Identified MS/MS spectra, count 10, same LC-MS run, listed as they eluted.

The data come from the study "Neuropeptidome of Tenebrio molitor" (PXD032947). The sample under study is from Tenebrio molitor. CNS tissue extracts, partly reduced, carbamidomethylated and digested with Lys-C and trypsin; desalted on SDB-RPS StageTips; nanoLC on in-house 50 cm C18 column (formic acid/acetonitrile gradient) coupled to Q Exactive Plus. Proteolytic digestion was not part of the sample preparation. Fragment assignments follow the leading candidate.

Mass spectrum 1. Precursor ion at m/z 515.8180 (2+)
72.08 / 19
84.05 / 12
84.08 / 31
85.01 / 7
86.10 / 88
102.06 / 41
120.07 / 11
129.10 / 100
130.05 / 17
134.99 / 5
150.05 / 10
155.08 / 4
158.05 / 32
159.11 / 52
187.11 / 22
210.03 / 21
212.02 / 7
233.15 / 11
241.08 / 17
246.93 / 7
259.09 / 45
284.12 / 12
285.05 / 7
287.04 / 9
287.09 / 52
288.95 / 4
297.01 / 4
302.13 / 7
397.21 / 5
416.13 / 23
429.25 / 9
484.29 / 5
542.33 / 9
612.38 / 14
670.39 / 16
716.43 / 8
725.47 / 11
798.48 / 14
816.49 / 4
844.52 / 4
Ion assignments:
120.07,y1
233.15,y2
716.43,y6
844.52,y7
187.11,b2
429.25,b4
542.33,b5
670.39,b6
798.48,b7
102.06,y1-H2O
159.11,a2
484.29,internal KNIQ
72.08,Imm-V
84.05,Imm-Q-NH3
84.08,Imm-K-NH3
86.10,Imm-L/I
Peptide call: SVKNIQKIT, probability 99%
Mass error: +3.1 ppm | From protein: ATP synthase subunit gamma (GEV33_011187, A0A8J6HBT0) | Residues whose order the peaks leave open: S1-V2

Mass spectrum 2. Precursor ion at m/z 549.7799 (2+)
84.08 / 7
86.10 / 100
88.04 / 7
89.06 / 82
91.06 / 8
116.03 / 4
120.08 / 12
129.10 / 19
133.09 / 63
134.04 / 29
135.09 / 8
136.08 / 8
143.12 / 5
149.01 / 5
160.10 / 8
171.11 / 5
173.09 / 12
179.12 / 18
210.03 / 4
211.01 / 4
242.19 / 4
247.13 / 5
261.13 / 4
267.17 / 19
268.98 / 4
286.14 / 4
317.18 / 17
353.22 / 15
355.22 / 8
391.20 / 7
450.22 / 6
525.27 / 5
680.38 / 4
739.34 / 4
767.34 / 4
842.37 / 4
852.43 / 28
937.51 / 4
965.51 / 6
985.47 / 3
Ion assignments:
134.04,y1
247.13,y2
985.47,y9
242.19,b2
680.38,b6
852.43,b8
965.51,b9
116.03,y1-H2O
286.14,y3-H2O
937.51,a9
84.08,Imm-K-NH3
86.10,Imm-L/I
88.04,Imm-D
120.08,Imm-F
136.08,Imm-Y
Peptide call: IKAYGFDGLD, probability 99%
Mass error: +5.4 ppm | From protein: GH18 domain-containing protein (GEV33_010561, A0A8J6HD61) | Residues whose order the peaks leave open: A3-F6, D7-G8

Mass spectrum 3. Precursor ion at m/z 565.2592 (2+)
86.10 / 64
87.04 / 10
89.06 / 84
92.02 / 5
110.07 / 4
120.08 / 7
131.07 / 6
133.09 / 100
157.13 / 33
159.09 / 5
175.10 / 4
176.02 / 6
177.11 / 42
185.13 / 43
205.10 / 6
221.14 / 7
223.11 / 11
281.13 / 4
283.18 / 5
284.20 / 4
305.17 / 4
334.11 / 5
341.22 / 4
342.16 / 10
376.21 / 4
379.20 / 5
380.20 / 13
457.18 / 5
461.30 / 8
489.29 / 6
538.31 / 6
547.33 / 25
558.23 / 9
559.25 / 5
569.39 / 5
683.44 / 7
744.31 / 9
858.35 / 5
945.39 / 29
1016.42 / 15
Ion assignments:
205.10,y1
342.16,y2
457.18,y3
558.23,y4
744.31,y5
858.35,y6
945.39,y7
1016.42,y8
185.13,b2
157.13,a2
86.10,Imm-L/I
110.07,Imm-H
159.09,Imm-W
Peptide call: IASNWTDHW, probability 99%
Mass error: +4.4 ppm | From protein: Aquaporin 1 (A0A1Y0AWM5) | Residues whose order the peaks leave open: none

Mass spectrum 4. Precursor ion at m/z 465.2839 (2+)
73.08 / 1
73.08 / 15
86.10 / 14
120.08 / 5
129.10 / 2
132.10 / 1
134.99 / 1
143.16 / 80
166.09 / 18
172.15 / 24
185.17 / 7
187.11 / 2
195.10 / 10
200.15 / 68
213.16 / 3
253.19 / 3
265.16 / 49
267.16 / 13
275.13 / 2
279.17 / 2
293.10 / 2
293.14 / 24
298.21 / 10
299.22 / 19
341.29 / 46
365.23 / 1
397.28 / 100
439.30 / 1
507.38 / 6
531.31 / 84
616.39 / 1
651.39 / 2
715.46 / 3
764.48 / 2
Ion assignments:
166.09,y1
279.17,y2
213.16,b2
651.39,b6
764.48,b7
185.17,a2
86.10,Imm-L/I
120.08,Imm-F
Peptide call: IVRPQGLF, probability 90%
Mass error: +4.1 ppm | From protein: Connectin (GEV33_010857, A0A8J6HBU7) | Residues whose order the peaks leave open: I1-V2, R3-G6

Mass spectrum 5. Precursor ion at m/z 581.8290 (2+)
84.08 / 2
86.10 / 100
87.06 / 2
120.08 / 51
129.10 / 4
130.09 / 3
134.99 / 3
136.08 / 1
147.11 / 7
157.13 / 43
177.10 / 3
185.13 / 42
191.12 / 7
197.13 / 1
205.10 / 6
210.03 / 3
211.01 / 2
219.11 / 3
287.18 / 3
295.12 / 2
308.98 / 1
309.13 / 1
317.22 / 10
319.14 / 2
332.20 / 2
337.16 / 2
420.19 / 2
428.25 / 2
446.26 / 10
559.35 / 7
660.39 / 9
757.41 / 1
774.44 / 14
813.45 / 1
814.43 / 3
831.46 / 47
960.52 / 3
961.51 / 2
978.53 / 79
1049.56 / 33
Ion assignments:
147.11,y1
317.22,y3
446.26,y4
559.35,y5
660.39,y6
774.44,y7
831.46,y8
978.53,y9
1049.56,y10
185.13,b2
332.20,b3
129.10,y1-H2O
130.09,y1-NH3
428.25,y4-H2O
757.41,y7-NH3
813.45,y8-H2O
814.43,y8-NH3
960.52,y9-H2O
961.51,y9-NH3
157.13,a2
177.10,internal FG-CO
191.12,internal AF-CO
205.10,internal FG
219.11,internal AF
319.14,internal FGN
420.19,internal FGNT
84.08,Imm-K-NH3
86.10,Imm-L/I
87.06,Imm-N
120.08,Imm-F
Peptide call: IAFGNTIEGLK, probability 99%
Mass error: +3.5 ppm | From protein: Spectrin alpha chain (GEV33_009626, A0A8J6HEM6) | Residues whose order the peaks leave open: G9-L10

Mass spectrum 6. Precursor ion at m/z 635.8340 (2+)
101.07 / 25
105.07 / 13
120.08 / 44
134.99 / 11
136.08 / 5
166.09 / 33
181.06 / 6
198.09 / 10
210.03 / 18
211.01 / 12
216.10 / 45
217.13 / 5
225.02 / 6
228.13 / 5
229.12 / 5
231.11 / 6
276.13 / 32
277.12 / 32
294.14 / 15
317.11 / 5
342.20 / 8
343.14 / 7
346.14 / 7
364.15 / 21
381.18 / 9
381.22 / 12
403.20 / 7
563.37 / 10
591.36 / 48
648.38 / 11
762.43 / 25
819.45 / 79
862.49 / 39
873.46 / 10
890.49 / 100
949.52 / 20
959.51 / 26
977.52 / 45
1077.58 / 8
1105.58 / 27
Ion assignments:
166.09,y1
294.14,y2
381.18,y3
381.22,b3
591.36,b5
648.38,b6
762.43,b7
819.45,b8
890.49,b9
977.52,b10
1105.58,b11
276.13,y2-H2O
277.12,y2-NH3
364.15,y3-NH3
873.46,b9-NH3
959.51,b10-H2O
563.37,a5
862.49,a9
949.52,a10
1077.58,a11
198.09,internal SQ-H2O
216.10,internal SQ
101.07,Imm-Q
120.08,Imm-F
Peptide call: [Gln->pyro-Glu]-QIRPIGNGASQF, probability 99%
Mass error: +5.4 ppm | From protein: ATP synthase subunit gamma (GEV33_011187, A0A8J6HBT0) | Residues whose order the peaks leave open: Q1-R3, P4-I5

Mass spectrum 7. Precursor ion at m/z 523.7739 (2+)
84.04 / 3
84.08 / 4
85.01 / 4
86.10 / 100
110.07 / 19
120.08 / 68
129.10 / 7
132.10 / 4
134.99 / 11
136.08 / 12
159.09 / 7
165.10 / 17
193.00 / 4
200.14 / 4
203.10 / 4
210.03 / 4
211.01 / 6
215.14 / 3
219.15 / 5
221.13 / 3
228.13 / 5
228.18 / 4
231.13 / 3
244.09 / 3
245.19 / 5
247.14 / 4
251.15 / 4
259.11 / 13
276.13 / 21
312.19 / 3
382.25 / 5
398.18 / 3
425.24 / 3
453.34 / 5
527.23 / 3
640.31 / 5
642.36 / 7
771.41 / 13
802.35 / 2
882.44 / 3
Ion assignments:
132.10,y1
245.19,y2
382.25,y3
642.36,y5
771.41,y6
276.13,b2
802.35,b6
882.44,y7-NH3
259.11,b2-NH3
251.15,internal LH
527.23,internal EM[Oxidation]LH
84.04,Imm-E-H2O
86.10,Imm-L/I
110.07,Imm-H
120.08,Imm-F
Peptide call: FQEM[Oxidation]LHIL, probability 99%
Mass error: +6.3 ppm | From protein: Spectrin beta chain, non-erythrocytic 2 (GEV33_002989, A0A8J6LI77) | Residues whose order the peaks leave open: F1-Q2, M4-L5

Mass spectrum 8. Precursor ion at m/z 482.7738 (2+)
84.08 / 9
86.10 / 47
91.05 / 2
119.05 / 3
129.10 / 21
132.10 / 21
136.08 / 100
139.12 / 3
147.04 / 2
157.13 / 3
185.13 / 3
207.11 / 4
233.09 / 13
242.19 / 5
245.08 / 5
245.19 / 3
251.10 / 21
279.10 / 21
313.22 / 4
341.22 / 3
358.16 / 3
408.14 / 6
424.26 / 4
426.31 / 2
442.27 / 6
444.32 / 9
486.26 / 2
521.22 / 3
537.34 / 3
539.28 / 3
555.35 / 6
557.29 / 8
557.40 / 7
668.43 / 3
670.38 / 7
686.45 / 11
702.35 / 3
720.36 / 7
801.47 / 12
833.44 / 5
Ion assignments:
132.10,y1
245.19,y2
444.32,y4
557.40,y5
686.45,y6
801.47,y7
279.10,b2
408.14,b3
521.22,b4
720.36,b6
833.44,b7
426.31,y4-H2O
668.43,y6-H2O
702.35,b6-H2O
251.10,a2
157.13,internal AL-CO
185.13,internal AL
242.19,internal IK
245.08,internal DE
313.22,internal IKA
358.16,internal DEI
442.27,internal EIKA
486.26,internal DEIK
84.08,Imm-K-NH3
86.10,Imm-L/I
136.08,Imm-Y
Peptide call: YDEIKALL, probability 99%
Mass error: +5.5 ppm | From protein: ADP/ATP translocase (GEV33_005162, A0A8J6LCU7) | Residues whose order the peaks leave open: K5-A6

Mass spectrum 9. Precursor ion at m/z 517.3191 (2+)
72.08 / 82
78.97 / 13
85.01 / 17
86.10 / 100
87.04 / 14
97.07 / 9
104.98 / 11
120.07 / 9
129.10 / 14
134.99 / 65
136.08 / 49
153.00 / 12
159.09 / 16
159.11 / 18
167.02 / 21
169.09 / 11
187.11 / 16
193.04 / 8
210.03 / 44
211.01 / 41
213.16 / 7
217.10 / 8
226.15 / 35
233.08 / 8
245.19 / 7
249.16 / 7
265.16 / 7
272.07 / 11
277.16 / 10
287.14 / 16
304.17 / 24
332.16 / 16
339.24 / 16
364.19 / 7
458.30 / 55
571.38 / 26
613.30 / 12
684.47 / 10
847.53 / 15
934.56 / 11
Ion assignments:
120.07,y1
458.30,y4
571.38,y5
684.47,y6
847.53,y7
934.56,y8
187.11,b2
332.16,b3-H2O
159.11,a2
226.15,internal PK
249.16,internal YL-CO
277.16,internal YL
339.24,internal LPK
364.19,internal SYL
72.08,Imm-V
86.10,Imm-L/I
136.08,Imm-Y
Peptide call: VSYLLPKLT, probability 99%
Mass error: +1.7 ppm | Residues whose order the peaks leave open: P6-L8

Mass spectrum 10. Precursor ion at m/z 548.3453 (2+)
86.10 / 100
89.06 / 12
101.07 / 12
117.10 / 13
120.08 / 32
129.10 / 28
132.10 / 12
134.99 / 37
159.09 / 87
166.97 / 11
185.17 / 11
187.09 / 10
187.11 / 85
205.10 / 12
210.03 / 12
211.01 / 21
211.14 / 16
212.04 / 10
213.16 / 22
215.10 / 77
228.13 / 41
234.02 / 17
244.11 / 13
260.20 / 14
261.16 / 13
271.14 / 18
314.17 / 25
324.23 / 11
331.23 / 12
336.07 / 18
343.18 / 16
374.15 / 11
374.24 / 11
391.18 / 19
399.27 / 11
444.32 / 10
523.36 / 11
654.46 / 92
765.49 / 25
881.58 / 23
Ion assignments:
132.10,y1
260.20,y2
331.23,y3
444.32,y4
654.46,y6
881.58,y8
215.10,b2
314.17,b3
765.49,y7-NH3
187.11,a2
211.14,internal PI
228.13,internal VQ
324.23,internal PII
523.36,internal PIIAK
86.10,Imm-L/I
101.07,Imm-Q
Peptide call: DVVQPIIAKL, probability 99%
Mass error: +5.6 ppm | From protein: Heat shock protein 70 (GEV33_013191, A0A8J6H8C6) | Residues whose order the peaks leave open: D1-V2, P5-I6